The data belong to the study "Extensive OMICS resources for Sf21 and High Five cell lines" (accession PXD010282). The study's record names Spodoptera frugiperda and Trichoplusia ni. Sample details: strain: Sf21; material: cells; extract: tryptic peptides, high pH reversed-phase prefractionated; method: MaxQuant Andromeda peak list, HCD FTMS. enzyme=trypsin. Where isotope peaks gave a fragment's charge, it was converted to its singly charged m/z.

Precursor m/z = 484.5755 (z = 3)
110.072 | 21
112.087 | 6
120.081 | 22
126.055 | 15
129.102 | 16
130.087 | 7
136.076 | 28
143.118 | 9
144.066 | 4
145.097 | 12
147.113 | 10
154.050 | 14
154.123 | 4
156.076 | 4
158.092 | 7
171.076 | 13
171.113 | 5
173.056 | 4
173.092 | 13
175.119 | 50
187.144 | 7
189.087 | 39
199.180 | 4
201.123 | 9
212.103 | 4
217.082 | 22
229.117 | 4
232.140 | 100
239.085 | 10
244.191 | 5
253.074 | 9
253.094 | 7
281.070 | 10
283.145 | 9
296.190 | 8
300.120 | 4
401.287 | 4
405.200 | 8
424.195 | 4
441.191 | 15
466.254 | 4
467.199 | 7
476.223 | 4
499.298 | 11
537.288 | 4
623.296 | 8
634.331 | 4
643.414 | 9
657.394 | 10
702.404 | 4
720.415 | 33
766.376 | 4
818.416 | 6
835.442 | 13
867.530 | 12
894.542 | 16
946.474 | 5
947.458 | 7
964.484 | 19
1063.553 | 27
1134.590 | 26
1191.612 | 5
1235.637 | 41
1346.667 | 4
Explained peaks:
y(1)	175.119
y(10)	1235.637
a(2)	189.087
y(5)	720.415
y(8)	1063.553
y(9)	1134.590
b(2)	217.082
F immonium	120.081
y(7)	964.484
int TA	173.092
y(6)	835.442
int TA-CO	145.097
int AV-CO	143.118
int VE-CO	201.123
y(4)^2	296.190
y(7)-NH3	947.458
y(1)-NH3	158.092
y(6)-NH3	818.416
R-NH3 immonium	112.087
y(7)-H2O	946.474
int AV	171.113
y(5)-H2O	702.404
b(3)-H2O	300.120
int VE	229.117
y(11)-H2O	1346.667
Proposed peptide: SETAVEDEFIRR (confidence 0.99)
Chemical formula: C61H98N18O23
Monoisotopic mass: 1450.7052 Da
Precursor error: -0.4 ppm
Intensity explained: 48%
Backbone bonds with an ion: 8 of 11
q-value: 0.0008
Order not fixed by the main ion series: S1-E2, F9-R11